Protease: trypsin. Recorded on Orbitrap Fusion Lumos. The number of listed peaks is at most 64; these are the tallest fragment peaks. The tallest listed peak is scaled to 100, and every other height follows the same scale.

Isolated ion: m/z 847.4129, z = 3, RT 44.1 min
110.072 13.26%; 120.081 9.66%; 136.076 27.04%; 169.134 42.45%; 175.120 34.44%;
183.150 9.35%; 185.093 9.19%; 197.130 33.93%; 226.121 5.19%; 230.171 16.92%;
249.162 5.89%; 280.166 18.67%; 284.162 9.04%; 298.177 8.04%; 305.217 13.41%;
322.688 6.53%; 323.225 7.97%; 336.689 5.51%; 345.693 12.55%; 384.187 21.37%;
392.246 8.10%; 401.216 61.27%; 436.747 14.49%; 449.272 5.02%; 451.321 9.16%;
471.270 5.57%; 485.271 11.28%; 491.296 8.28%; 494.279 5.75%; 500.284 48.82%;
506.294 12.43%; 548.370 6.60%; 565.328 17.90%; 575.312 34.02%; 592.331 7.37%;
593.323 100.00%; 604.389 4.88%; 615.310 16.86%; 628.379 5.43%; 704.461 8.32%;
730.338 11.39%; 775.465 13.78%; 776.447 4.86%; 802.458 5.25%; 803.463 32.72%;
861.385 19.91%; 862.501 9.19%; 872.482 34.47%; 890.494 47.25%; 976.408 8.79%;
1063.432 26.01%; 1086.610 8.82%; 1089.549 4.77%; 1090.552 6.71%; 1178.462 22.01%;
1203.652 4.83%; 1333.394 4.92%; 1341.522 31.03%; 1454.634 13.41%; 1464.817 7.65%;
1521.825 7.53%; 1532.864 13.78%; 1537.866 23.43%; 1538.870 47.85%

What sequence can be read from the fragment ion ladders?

The precursor is at m/z 847.4129, its charge is 3+, and its neutral mass is 2539.217 Da.

From a start of water plus a proton (19.018), the y ions read from the C-terminal end:
y1 175.120: +156.102 = R
y3 401.216: +226.096 = possibly E + P
y4 500.284: +99.068 = V
y5 615.310: +115.026 = D
y6 730.338: +115.028 = D
y7 861.385: +131.047 = M
y8 976.408: +115.023 = D
y9 1063.432: +87.024 = S
y10 1178.462: +115.030 = D
y11 1341.522: +163.060 = Y
Between the last y ion and the whole peptide (MH+): 1198.70 = a gap, not read here

The b series goes from the N-terminus, and its starting value is a proton (1.007):
b1 392.246: +391.239 = S with the terminal +304.21
b2 449.272: +57.026 = G
b3 506.294: +57.022 = G
b4 593.323: +87.029 = S
b6 803.463: +210.140 = possibly L/I + P
b7 890.494: +87.031 = S
b9 1086.610: +196.116 = possibly P + V

Joining the ladders at b 1086.610 and y 1341.522: 113.10 = L/I

Putting the steps together: [TMTpro]-SGGS(210.140 Da)S(196.116 Da)LYDSDMDDV(226.096 Da)R. This is not a full sequence. L = Leu or Ile.

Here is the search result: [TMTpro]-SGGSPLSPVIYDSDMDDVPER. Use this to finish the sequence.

- PL: calculated 210.137, observed 210.140
- PV: calculated 196.121, observed 196.116
- PE: calculated 226.095, observed 226.096
The whole peptide comes to 2539.207 Da, against 2539.217 measured.

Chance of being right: 99%
Explained peaks: 593.323 b4; 401.216 y3; 500.284 y4; 890.494 b7; 169.134 internal PV-CO; 872.482 b7-H2O; 175.120 y1; 575.312 b4-H2O; 197.130 internal PV; 803.463 b6; 1341.522 y11; 136.076 imm(Y); 1063.432 y9; 1178.462 y10; 384.187 y3-NH3; 861.385 y7; 280.166 internal SPL-H2O; 565.328 a4; 615.310 y5; 775.465 a6; 1454.634 y12; 305.217 cleaved tag; 506.294 b3; 730.338 y6; 185.093 internal SP; 862.501 a7; 284.162 internal SPV; 1086.610 b9; 976.408 y8; 392.246 b1; 298.177 internal SPL; 449.272 b2